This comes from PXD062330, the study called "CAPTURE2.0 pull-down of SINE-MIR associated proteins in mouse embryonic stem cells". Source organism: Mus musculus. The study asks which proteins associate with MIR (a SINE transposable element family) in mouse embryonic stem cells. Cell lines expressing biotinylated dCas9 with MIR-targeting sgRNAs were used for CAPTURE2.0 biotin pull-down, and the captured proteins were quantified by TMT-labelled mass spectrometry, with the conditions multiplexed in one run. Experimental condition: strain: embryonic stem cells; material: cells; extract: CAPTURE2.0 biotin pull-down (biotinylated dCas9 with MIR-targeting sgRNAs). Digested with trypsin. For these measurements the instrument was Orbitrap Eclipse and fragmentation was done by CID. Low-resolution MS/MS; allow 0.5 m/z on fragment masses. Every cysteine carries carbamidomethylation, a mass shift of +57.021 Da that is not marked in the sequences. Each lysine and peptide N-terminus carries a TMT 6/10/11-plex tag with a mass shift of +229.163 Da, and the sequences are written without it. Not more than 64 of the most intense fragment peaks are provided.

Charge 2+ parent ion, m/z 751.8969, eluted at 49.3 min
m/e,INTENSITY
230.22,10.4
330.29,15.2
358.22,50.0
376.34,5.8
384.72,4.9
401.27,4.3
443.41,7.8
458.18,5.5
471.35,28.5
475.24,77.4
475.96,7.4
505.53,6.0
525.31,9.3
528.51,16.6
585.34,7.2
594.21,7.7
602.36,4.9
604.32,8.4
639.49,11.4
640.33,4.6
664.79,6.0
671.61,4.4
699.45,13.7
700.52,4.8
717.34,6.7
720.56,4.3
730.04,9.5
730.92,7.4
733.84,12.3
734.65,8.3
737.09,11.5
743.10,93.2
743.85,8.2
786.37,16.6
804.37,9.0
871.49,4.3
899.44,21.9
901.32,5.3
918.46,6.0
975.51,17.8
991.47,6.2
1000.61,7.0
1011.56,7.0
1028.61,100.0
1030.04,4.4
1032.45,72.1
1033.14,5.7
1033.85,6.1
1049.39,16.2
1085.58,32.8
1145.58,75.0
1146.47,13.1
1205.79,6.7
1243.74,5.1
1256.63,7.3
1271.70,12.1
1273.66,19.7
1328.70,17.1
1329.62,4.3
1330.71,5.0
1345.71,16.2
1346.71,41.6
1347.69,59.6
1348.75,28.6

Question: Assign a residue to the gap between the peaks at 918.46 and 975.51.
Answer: Difference 57.05, in line with glycine (G) (residue mass 57.02).

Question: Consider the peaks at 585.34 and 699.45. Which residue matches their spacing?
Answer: The spacing comes out at 114.11. That corresponds to asparagine (N), residue mass 114.04.

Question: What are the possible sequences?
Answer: QLGGNSLEGWGR (prob. 0.99)

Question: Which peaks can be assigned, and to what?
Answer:
475.24 → y4
604.32 → y5
717.34 → y6
804.37 → y7
918.46 → y8
975.51 → y9
1032.45 → y10
1145.58 → y11
358.22 → b1
471.35 → b2
528.51 → b3
585.34 → b4
699.45 → b5
899.44 → b7
1028.61 → b8
1085.58 → b9
1271.70 → b10
1328.70 → b11
401.27 → y3-NH3
458.18 → y4-NH3
1011.56 → b8-NH3
330.29 → a1
443.41 → a2
871.49 → a7
1000.61 → a8
1243.74 → a10
786.37 → b6 or y7-H2O
743.10 → precursor-H2O++
700.52 → b5 M+1
1146.47 → y11 M+1
1329.62 → b11 M+1

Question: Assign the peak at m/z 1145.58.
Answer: m/z 1145.58 corresponds to y11, i.e. the last 11 residues (LGGNSLEGWGR), charge 1+.

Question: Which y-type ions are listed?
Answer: y4, y5, y6, y7, y8, y9, y10 and y11.